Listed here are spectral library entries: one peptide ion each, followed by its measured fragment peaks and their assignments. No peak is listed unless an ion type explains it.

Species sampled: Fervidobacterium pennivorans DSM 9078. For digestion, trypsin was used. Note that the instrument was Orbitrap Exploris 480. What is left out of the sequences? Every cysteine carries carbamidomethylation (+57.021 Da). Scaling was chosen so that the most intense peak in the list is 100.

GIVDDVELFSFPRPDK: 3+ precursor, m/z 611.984
120.081	24	Imm-F
129.102	10	y1-H2O
130.086	4	y1-NH3
143.118	100	a2
147.113	8	y1
171.113	33	b2
185.165	3	int(IV-CO)
187.107	9	int(VD-CO)
201.123	4	int(VE-CO)
207.113	2	int(FS-CO)
213.160	2	int(IV)
215.102	9	int(VD)
215.139	6	int(EL-CO)
229.118	7	int(VE)
231.061	5	int(DD)
233.164	6	int(LF-CO)
235.108	2	int(FS)
243.133	4	int(EL)
254.161	2	int(PR)
261.158	5	int(LF)
270.182	3	b3
330.129	27	int(VDD)
342.203	3	int(VEL)
344.146	6	int(DVE)
359.195	3	y3
429.198	3	int(VDDV)
457.230	2	int(DVEL)
459.170	13	int(DDVE)
497.255	4	y8²⁺
515.291	3	y4
594.329	2	y5-H2O
618.324	3	y10²⁺
725.372	3	y12²⁺
759.413	12	y6
782.886	5	y13²⁺
783.382	5	y13²⁺ 13C
829.428	2	y7-NH3
832.423	5	y14²⁺
846.446	32	y7
975.503	3	y8-H2O
993.514	38	y8
1106.595	19	y9
1217.631	2	y10-H2O
1235.642	15	y10
1334.712	2	y11
Confidence: very high

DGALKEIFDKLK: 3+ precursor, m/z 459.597
120.081	100	Imm-F
129.102	78	y1-H2O
130.086	9	y1-NH3
145.060	14	a2
147.112	14	y1
173.055	23	b2
242.186	10	y2-H2O
243.135	3	b5²⁺
244.092	12	b3
260.196	8	y2
325.698	6	y5²⁺
371.228	4	int(LKE)
388.291	8	y3
391.196	7	int(FDK)
402.246	4	y10³⁺
442.266	3	int(ALKE)
503.320	21	y4
510.807	9	y8²⁺
567.351	4	y9²⁺
596.303	6	b6-H2O
602.865	3	y10²⁺
614.312	15	b6
632.378	3	y5-H2O
650.384	20	y5
727.392	8	b7
763.471	5	y6
874.498	6	y7-H2O
892.512	14	y7
1020.603	3	y8
Confidence: very high

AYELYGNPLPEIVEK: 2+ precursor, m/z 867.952
129.102	29	y1-H2O
130.086	7	y1-NH3
136.075	82	Imm-Y
147.113	16	y1
183.149	6	int(PL-CO)
201.122	6	int(VE-CO)
207.113	79	a2
211.143	5	int(PL)
215.139	9	int(EL-CO)
227.103	13	int(PE)
229.120	4	int(VE)
235.108	94	b2
243.133	10	int(EL)
249.159	24	int(LY-CO)
258.144	8	y2-H2O
269.126	4	int(GNP)
276.155	8	y2
277.154	32	int(LY)
293.113	14	int(YE)
335.135	6	int(YGN)
336.156	4	a3
340.187	20	int(LPE)
346.142	4	b3-H2O
364.150	80	b3
375.223	15	y3
388.188	6	int(YEL-H2O)
406.198	11	int(YEL)
437.238	7	int(PLPE)
439.256	14	int(PEIV)
449.239	5	a4
477.234	18	b4
488.311	12	y4
550.327	9	int(PLPEI)
568.299	12	int(PEIVE)
649.392	8	int(PLPEIV)
696.397	4	y6-H2O
714.402	100	y6
794.340	9	b7-NH3
924.538	91	y8
1038.589	13	y9
1095.602	50	y10
1258.666	33	y11
1371.748	9	y12
Confidence: very high

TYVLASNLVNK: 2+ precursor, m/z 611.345
129.102	21	y1-H2O
130.086	4	y1-NH3
136.076	16	Imm-Y
147.113	8	y1
157.133	4	int(LA-CO)
159.076	2	int(AS)
185.130	4	int(LA)
185.165	14	int(VL-CO)
200.139	2	int(NL-CO)
202.082	3	int(SN)
213.160	8	int(VL)
228.134	2	int(NL)
235.144	4	int(YV-CO)
237.123	100	a2
244.130	2	y2-NH3
261.156	16	y2
263.139	2	int(YV)
265.118	68	b2
273.120	3	int(ASN)
284.195	2	int(VLA)
315.167	5	int(SNL)
327.204	2	int(NLV)
346.175	2	b3-H2O
360.225	7	y3
364.187	16	b3
386.202	8	int(LASN)
414.238	2	int(SNLV)
473.308	3	y4
674.385	15	y6
745.420	30	y7
841.486	2	y8-NH3
858.505	36	y8
957.572	28	y9
Confidence: very high

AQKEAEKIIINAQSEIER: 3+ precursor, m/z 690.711
158.092	7	y1-NH3
175.119	40	y1
183.076	28	b2-NH3
186.088	7	int(NA)
199.180	16	int(II-CO)
200.103	41	b2
227.175	6	int(II)
228.134	8	int(IN)
304.161	6	y2
417.247	9	y3
440.745	7	b8-H2O²⁺
449.751	13	b8²⁺
457.241	11	b4
506.297	12	b9²⁺
528.279	7	b5
546.289	14	y4
624.349	6	y16³⁺
633.321	47	y5
657.318	12	b6
743.365	6	y6-H2O
744.354	10	y6-NH3
761.378	43	y6
785.416	11	b7
832.414	50	y7
871.968	12	y15²⁺
880.483	8	b8-H2O
898.499	17	b8
927.495	7	y16-NH3²⁺
929.433	10	y8-NH3
936.014	30	y16²⁺
946.458	100	y8
1011.583	13	b9
1042.511	7	y9-NH3
1059.543	58	y9
1172.625	37	y10
1285.705	16	y11
Confidence: very high